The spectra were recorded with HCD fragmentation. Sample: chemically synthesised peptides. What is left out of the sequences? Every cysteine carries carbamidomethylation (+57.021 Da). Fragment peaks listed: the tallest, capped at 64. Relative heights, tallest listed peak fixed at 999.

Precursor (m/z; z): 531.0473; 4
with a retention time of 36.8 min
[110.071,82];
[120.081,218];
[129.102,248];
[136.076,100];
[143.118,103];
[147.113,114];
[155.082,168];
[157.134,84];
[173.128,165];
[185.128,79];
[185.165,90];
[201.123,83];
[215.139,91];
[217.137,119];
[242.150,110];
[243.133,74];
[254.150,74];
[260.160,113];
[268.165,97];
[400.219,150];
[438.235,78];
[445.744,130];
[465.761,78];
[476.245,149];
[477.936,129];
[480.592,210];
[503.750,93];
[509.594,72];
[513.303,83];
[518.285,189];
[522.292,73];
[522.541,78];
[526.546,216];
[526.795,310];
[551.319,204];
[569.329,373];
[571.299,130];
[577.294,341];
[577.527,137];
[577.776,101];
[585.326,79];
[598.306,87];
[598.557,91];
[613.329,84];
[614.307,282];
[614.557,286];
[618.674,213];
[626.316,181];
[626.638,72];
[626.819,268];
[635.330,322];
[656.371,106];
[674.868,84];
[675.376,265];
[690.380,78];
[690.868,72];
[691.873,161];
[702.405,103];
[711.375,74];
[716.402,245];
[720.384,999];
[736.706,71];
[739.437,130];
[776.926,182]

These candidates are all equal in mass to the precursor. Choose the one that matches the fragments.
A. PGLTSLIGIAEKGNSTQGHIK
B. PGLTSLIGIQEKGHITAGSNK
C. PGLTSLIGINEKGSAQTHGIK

Best fit: B
b and y ion matches: 14 for A, 20 for B and 14 for C.

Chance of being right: 99%
Explained peaks:
110.071 imm. H
129.102 y1-H2O
147.113 y1
155.082 b2
173.128 internal SL-CO
201.123 internal SL
215.139 internal LT
242.150 internal IQ
268.165 b3
438.235 b5-H2O
476.245 y5
477.936 b14+++
480.592 y14+++
518.285 y15+++
526.546 prec-H2O++++
526.795 prec-NH3++++
551.319 b6-H2O
569.329 b6
571.299 y11++
577.294 y6
618.674 y18+++
626.819 y12-NH3++
635.330 y12++
656.371 y19+++
675.376 y20+++
690.380 y7
691.873 y13++
711.375 y14-H2O++
716.402 b14++
720.384 y14++
739.437 b8
776.926 y15++